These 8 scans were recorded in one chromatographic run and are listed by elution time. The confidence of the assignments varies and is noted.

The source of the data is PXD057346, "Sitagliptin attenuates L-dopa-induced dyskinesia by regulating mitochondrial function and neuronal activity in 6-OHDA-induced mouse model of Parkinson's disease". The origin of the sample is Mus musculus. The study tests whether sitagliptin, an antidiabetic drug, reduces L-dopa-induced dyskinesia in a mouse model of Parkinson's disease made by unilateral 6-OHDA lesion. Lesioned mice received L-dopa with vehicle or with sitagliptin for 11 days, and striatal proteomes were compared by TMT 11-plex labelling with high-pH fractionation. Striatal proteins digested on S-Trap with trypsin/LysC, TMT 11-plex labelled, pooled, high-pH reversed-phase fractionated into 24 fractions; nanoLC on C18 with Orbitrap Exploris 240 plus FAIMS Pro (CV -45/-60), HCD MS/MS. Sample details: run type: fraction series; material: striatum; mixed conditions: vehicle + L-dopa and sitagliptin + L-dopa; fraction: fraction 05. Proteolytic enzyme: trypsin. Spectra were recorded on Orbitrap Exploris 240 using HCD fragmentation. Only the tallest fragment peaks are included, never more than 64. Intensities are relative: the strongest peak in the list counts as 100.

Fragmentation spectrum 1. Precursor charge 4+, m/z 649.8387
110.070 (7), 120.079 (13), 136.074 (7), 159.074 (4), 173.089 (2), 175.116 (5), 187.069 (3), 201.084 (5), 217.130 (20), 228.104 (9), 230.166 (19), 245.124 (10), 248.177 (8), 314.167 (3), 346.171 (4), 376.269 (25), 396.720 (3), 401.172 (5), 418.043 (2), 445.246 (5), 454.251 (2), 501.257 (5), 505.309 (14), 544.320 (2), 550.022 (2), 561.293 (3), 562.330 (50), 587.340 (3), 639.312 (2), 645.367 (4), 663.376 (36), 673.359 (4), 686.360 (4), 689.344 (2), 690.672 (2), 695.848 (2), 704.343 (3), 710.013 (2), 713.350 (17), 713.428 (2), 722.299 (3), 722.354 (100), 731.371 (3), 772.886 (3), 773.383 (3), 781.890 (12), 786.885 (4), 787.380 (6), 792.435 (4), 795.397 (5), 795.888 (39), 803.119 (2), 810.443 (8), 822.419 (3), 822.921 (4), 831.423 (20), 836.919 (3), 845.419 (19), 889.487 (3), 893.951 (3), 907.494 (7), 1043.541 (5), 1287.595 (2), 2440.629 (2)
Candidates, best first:
1) EALEQK(+229.16)DREDFVPFTGEK(+229.16)	firm, 99%
Modified residues: a TMT 6/10/11-plex tag on K6 and a TMT 6/10/11-plex tag on K18; Theoretical neutral mass: 2595.3586 Da; Error: -12.7 ppm; Source protein: Tropomodulin-2 (Tmod2, Q9JKK7)
Ions assigned: 120.079 immonium F, 159.074 internal TG, 173.089 a2+, 187.069 internal GE, 201.084 b2+, 217.130 internal PF-CO, 230.166 whole tag, 245.124 internal PF, 314.167 b3+, 346.171 internal PFT, 376.269 y1+, 396.720 y5-H2O++, 401.172 internal DRE, 445.246 y6-H2O++, 454.251 y6++, 505.309 y2+, 544.320 y3-H2O+, 562.330 y3+, 645.367 y4-H2O+, 663.376 y4+, 713.350 b10-H2O++, 722.354 b10++, 786.885 b11-H2O++, 787.380 b11-NH3++, 792.435 y5-H2O+, 795.888 b11++, 810.443 y5+, 845.419 b12++, 889.487 y6-H2O+, 893.951 b13++, 907.494 y6+, 1043.541 b7+

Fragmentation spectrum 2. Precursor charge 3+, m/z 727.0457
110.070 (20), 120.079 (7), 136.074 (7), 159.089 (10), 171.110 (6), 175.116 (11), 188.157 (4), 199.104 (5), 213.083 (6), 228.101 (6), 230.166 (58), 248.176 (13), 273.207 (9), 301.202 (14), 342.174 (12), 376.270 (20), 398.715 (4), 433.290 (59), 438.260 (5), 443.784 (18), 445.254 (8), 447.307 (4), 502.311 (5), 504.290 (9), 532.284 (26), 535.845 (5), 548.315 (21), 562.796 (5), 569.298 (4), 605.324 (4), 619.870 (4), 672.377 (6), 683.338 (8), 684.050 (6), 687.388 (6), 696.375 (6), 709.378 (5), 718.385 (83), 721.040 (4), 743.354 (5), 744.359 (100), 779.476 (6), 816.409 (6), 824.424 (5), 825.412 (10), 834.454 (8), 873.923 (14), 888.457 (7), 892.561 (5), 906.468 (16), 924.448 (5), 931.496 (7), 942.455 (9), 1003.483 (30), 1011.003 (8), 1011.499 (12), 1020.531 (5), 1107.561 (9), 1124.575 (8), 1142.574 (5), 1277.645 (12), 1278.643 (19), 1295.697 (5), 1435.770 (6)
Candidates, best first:
1) (+229.16)-ASGSPDPTISWFRN(+0.98)GK(+229.16)	firm, 99%
Modified residues: a TMT 6/10/11-plex tag on the N-terminus, deamidation on N14 and a TMT 6/10/11-plex tag on K16; Theoretical neutral mass: 2178.1475 Da; Error: -14.8 ppm; Source protein: Neural cell adhesion molecule 2 (Ncam2, O35136)
Ions assigned: 120.079 immonium F, 159.089 immonium W, 171.110 internal PT-CO, 199.104 internal PT, 213.083 internal PD, 230.166 whole tag, 273.207 a1+, 301.202 b1+, 376.270 y1+, 433.290 y2+, 445.254 b3+, 504.290 a4+, 532.284 b4+, 548.315 y3+, 562.796 y7++, 687.388 y4-NH3+, 709.378 y10-H2O++, 718.385 y10++, 721.040 parent-H2O+++, 744.359 b6+, 816.409 b13++, 824.424 y12++, 834.454 y5-NH3+, 873.923 b14++, 924.448 b8-H2O+, 942.455 b8+, 1020.531 y6-NH3+, 1107.561 y7-NH3+, 1142.574 b10+, 1435.770 y10+

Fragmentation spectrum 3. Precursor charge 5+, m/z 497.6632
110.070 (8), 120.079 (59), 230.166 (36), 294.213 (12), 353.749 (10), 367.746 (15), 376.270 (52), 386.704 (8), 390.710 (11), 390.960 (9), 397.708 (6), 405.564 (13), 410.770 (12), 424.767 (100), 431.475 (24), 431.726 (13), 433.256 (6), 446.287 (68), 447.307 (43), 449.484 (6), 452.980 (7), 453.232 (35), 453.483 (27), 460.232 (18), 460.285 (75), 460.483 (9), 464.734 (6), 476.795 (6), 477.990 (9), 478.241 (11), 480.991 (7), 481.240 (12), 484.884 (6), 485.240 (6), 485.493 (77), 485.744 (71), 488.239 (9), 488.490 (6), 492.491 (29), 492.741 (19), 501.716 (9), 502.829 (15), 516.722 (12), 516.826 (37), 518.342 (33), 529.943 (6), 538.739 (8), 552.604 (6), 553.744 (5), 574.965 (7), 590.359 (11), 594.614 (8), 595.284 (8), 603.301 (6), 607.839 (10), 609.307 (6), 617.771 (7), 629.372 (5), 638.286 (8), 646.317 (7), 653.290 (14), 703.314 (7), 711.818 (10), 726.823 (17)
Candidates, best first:
1) (+229.16)-K(+229.16)FNALFAQGNYSEAAK(+229.16) + a calcium ion in place of two protons (+37.947 Da) (site open)	good, 90%
Ions assigned: 120.079 immonium F, 230.166 whole tag, 294.213 b1++, 367.746 b2++, 376.270 y1+, 424.767 b3++, 447.307 y2+, 460.285 b4++, 516.722 y7-NH3++, 516.826 b5++, 518.342 y3+, 553.744 y8++, 590.359 b6++, 617.771 y9++, 653.290 y10++, 726.823 y11++

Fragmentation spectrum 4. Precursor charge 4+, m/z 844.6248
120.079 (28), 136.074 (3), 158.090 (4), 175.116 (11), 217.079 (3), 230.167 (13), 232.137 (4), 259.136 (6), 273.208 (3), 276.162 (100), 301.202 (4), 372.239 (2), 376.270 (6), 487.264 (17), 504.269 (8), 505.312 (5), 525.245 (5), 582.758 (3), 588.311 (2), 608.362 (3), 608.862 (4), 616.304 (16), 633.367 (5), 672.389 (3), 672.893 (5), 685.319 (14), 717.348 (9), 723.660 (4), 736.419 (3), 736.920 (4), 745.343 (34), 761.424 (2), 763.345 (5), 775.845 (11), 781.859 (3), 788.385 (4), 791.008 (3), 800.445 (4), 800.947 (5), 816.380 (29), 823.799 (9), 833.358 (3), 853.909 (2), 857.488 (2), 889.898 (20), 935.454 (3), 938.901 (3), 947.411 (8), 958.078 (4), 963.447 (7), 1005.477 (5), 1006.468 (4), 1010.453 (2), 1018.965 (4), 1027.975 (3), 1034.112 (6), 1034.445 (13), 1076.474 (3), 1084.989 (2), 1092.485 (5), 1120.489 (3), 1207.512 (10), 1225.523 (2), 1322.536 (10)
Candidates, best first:
1) (+229.16)-AADEEAFEDN(+0.98)SEEYIRRDLEGSDIDTR	fair, 75%
2) (+229.16)-AADEEAFEDNSEEYIR(+0.98)RDLEGSDIDTR	speculative, 5%
3) (+229.16)-AADEEAFEDNSEEYIRR(+0.98)DLEGSDIDTR	speculative, 5%
Source protein: Exportin-2 (Cse1l, Q9ERK4)
Ions assigned, taking the likeliest candidate: 120.079 immonium F, 136.074 immonium Y, 158.090 y1-NH3+, 175.116 y1+, 217.079 internal SE, 230.167 whole tag, 259.136 y2-NH3+, 273.208 a1+, 276.162 y2+, 301.202 b1+, 372.239 b2+, 487.264 b3+, 504.269 y4+, 588.311 a4+, 616.304 b4+, 685.319 y17+++, 717.348 a5+, 723.660 y18+++, 745.343 b5+, 763.345 y7+, 788.385 a6+, 791.008 b18+++, 816.380 b6+, 935.454 a7+, 958.078 b23+++, 963.447 b7+, 1005.477 y9+, 1018.965 y17-NH3++, 1034.112 b25+++, 1034.445 b25+++ isotope, 1076.474 y18-NH3++, 1084.989 y18++, 1092.485 b8+, 1120.489 y10+, 1207.512 b9+, 1322.536 b10+

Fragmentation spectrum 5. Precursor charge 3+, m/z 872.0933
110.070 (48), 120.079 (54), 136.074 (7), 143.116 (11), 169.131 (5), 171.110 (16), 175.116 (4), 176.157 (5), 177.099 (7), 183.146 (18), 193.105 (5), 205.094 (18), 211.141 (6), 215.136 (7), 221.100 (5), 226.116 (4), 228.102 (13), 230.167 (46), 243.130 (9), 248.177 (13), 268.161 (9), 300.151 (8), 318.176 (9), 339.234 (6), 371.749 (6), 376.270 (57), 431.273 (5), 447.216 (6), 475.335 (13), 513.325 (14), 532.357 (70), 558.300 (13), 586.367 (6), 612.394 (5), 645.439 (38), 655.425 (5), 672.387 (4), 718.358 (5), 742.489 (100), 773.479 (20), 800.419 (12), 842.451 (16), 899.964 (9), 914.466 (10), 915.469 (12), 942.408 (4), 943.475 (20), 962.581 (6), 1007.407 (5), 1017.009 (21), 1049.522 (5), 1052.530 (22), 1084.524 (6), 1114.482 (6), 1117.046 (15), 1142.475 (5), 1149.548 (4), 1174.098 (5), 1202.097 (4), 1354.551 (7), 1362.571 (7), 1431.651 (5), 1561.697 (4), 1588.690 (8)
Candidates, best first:
1) FGIEAFSDC(+57.02)LRYEM(+15.99)HPLGVK(+229.16)	good, 90%
Modified residues: carbamidomethylation on C9, oxidation on M14 and a TMT 6/10/11-plex tag on K20; Theoretical neutral mass: 2613.2923 Da; Error: -13.1 ppm; Source protein: D-beta-hydroxybutyrate dehydrogenase, mitochondrial (Bdh1, Q80XN0)
Ions assigned: 110.070 immonium H, 120.079 immonium F, 136.074 immonium Y, 143.116 internal GI-CO, 171.110 internal GI, 177.099 a2+, 183.146 internal PL-CO, 205.094 b2+, 211.141 internal PL, 215.136 internal IE-CO, 230.167 whole tag, 243.130 internal IE, 268.161 internal PLG, 300.151 internal GIE, 318.176 b3+, 371.749 y5++, 376.270 y1+, 447.216 b4+, 475.335 y2+, 532.357 y3+, 645.439 y4+, 742.489 y5+, 962.581 y7-CH4SO+, 1052.530 y16-CH4SO++, 1084.524 y16++, 1588.690 b13+

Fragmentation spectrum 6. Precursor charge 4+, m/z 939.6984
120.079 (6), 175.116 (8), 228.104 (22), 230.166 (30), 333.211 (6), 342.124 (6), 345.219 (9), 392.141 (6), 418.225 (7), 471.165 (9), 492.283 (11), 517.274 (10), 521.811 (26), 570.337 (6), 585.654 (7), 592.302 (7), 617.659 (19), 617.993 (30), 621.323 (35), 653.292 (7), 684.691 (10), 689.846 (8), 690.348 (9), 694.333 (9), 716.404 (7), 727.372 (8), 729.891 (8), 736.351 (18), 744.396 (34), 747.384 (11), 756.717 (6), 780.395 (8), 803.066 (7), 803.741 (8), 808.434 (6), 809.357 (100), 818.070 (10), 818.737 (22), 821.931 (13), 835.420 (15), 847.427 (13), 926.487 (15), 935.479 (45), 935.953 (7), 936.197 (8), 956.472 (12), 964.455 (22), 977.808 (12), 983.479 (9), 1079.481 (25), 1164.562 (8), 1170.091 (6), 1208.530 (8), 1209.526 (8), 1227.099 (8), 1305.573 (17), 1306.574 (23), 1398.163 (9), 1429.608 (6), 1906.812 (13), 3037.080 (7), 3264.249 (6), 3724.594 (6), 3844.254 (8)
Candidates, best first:
1) (+229.16)-MGFEDPK(+229.16)DK(+229.16)NAQESAN(+0.98)PEDEVDEFLGR	tentative, 50%
2) (+229.16)-MGFEDPK(+229.16)DK(+229.16)N(+0.98)AQESANPEDEVDEFLGR	speculative, 20%
3) (+229.16)-MGFEDPK(+229.16)DK(+229.16)NAQ(+0.98)ESANPEDEVDEFLGR	speculative, 15%
4) something unlisted	speculative, 15%
Source protein: Adenylate cyclase type 5 (Adcy5, P84309)
Ions assigned, taking the likeliest candidate: 120.079 immonium F, 175.116 y1+, 230.166 whole tag, 333.211 a1+, 342.124 internal EDP, 345.219 y3+, 392.141 internal FED, 418.225 b2+, 471.165 internal PEDE, 492.283 y4+, 570.337 internal DPK(+229.16), 621.323 y5+, 653.292 y11++, 689.846 b8++, 690.348 b8++ isotope, 694.333 b4+, 736.351 y6+, 809.357 b5+, 835.420 y7+, 964.455 y8+, 1079.481 y9+, 1208.530 y10+, 1209.526 y10+ isotope, 1305.573 y11+, 1306.574 y11+ isotope, 1906.812 y17+

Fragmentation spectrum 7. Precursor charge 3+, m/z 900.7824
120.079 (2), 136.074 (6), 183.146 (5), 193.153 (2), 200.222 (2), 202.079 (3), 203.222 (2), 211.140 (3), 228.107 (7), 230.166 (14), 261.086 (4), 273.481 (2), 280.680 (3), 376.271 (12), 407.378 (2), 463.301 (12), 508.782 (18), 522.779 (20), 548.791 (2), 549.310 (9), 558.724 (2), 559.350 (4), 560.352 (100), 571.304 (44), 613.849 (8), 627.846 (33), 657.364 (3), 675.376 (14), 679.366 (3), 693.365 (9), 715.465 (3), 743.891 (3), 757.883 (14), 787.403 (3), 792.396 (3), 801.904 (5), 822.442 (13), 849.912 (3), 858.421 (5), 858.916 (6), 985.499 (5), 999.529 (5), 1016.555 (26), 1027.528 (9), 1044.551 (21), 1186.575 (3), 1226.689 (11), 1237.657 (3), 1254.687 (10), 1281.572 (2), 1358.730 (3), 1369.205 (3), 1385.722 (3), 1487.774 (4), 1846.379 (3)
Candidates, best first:
1) (+229.16)-YREVN(-17.03)GLPIMESNYFDPSK(+229.16)	fair, 65%
2) something unlisted	speculative, 35%
Ions assigned: 120.079 immonium F, 136.074 immonium Y, 183.146 internal LP-CO, 202.079 internal SN, 211.140 internal LP, 230.166 whole tag, 261.086 internal ME, 280.680 y3++, 376.271 y1+, 463.301 y2+, 522.779 b7++, 560.352 y3+, 571.304 b8++, 627.846 b9++, 657.364 y4-H2O+, 675.376 y4+, 693.365 b10++, 757.883 b11++, 792.396 b12-H2O++, 822.442 y5+, 849.912 b13-NH3++, 858.421 b13++, 858.916 b13++ isotope, 985.499 y6+, 1016.555 a7+, 1027.528 b7-NH3+, 1044.551 b7+, 1186.575 y8+, 1226.689 a9+, 1237.657 b9-NH3+, 1254.687 b9+, 1385.722 b10+

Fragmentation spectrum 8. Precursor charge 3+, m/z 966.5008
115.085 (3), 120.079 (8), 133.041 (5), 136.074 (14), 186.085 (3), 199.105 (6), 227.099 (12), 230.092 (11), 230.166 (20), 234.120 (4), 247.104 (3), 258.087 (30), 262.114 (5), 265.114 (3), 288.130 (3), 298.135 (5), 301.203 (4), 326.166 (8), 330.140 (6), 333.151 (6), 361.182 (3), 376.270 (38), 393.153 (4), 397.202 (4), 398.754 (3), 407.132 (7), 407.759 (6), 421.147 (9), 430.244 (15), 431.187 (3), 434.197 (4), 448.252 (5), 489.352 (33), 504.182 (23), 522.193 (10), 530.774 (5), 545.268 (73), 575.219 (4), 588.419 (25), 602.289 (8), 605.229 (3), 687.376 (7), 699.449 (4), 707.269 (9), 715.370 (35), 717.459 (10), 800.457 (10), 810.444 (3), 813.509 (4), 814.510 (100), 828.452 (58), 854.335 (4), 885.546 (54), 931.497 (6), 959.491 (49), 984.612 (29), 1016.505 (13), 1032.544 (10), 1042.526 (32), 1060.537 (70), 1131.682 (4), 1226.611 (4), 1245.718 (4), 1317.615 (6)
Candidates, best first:
1) (+229.16)-AEN(+0.98)GLLMTPC(+57.02)YTANFVAPEVLK(+229.16)	firm, 99%
Modified residues: a TMT 6/10/11-plex tag on the N-terminus, deamidation on N3, carbamidomethylation on C10 and a TMT 6/10/11-plex tag on K22; Theoretical neutral mass: 2896.5120 Da; Error: -10.9 ppm
Ions assigned: 120.079 immonium F, 133.041 immonium C(cam), 136.074 immonium Y, 186.085 internal AN, 199.105 internal TP, 227.099 internal PE, 230.092 internal PC(+57.02)-CO, 230.166 whole tag, 234.120 internal NF-CO, 247.104 internal YT-H2O, 258.087 internal PC(+57.02), 262.114 internal NF, 265.114 internal YT, 298.135 internal APE, 301.203 b1+, 326.166 internal PEV, 330.140 internal MTP, 333.151 internal ANF, 361.182 internal NFV, 376.270 y1+, 397.202 internal VAPE, 398.754 y5-H2O++, 407.759 y5++, 421.147 internal PC(+57.02)Y, 430.244 b2+, 434.197 internal TANF, 489.352 y2+, 522.193 internal TPC(+57.02)Y, 545.268 b3+, 588.419 y3+, 602.289 b4+, 687.376 a5+, 699.449 y4-H2O+, 707.269 internal PC(+57.02)YTAN, 715.370 b5+, 717.459 y4+, 800.457 a6+, 810.444 b6-H2O+, 814.510 y5+, 828.452 b6+, 885.546 y6+, 931.497 a7+, 959.491 b7+, 984.612 y7+, 1032.544 a8+, 1042.526 b8-H2O+, 1060.537 b8+, 1131.682 y8+, 1245.718 y9+, 1317.615 b10+